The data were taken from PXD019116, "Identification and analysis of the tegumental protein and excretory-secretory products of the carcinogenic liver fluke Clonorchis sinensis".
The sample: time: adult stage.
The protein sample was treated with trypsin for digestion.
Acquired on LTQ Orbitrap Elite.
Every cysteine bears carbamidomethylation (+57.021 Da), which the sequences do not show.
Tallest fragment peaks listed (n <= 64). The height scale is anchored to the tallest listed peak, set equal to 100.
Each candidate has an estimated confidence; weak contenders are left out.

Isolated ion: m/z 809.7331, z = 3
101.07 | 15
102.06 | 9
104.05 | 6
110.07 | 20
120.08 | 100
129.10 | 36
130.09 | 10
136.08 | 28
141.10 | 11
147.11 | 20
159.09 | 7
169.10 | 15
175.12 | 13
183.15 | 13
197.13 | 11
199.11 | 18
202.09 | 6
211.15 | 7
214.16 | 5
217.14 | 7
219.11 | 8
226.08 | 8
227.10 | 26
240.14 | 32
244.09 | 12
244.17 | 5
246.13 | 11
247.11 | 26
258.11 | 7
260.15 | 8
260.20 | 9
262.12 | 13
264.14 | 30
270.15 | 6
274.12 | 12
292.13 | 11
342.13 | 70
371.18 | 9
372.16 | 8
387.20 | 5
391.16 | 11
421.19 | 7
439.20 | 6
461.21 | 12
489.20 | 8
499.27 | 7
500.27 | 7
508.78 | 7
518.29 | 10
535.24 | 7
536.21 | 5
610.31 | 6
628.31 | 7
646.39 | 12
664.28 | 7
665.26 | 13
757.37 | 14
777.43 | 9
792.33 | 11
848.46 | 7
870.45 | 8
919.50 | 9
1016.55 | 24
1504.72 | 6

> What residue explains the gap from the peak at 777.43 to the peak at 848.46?
Here the gap is 71.03, a match for alanine (A) with its residue mass of 71.04.

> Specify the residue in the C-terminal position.
Lysine [K].

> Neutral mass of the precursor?
2426.177 Da, obtained as 3 × (m/z − 1.00728).

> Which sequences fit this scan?
QYFNEQLPEDFPAAMKEELK
Est. probability: 0.99

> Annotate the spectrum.
101.07 is a(1); 102.06 is immonium E; 104.05 is immonium M; 120.08 is immonium F; 129.10 is y(1)-H2O; 130.09 is y(1)-NH3; 136.08 is immonium Y; 141.10 is int. PA-CO; 147.11 is y(1); 169.10 is int. PA; 183.15 is int. LP-CO; 199.11 is int. PE-CO; 211.15 is int. LP; 226.08 is int. NE-H2O; 227.10 is int. PE; 240.14 is int. PAA; 244.09 is int. NE; 258.11 is int. EQ; 260.15 is int. MK; 260.20 is y(2); 262.12 is int. FN; 264.14 is a(2); 274.12 is b(2)-H2O; 292.13 is b(2); 342.13 is int. PED; 371.18 is int. PAAM; 372.16 is int. NEQ; 391.16 is int. FNE; 421.19 is b(3)-H2O; 439.20 is b(3); 489.20 is int. PEDF; 499.27 is int. PAAMK; 500.27 is y(4)-H2O; 508.78 is y(9)++; 518.29 is y(4); 535.24 is b(4)-H2O; 536.21 is b(4)-NH3; 628.31 is int. PAAMKE; 646.39 is y(5); 664.28 is b(5)-H2O; 665.26 is b(5)-NH3; 777.43 is y(6); 792.33 is b(6)-H2O; 848.46 is y(7); 919.50 is y(8); 1016.55 is y(9); 1504.72 is y(13)

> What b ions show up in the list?
b2 and b3.

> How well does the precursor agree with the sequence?
Calc. m/z 809.7227, error +12.8 ppm.

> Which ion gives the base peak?
The ion at m/z 120.08 is immonium F, corresponding to the immonium ion of phenylalanine.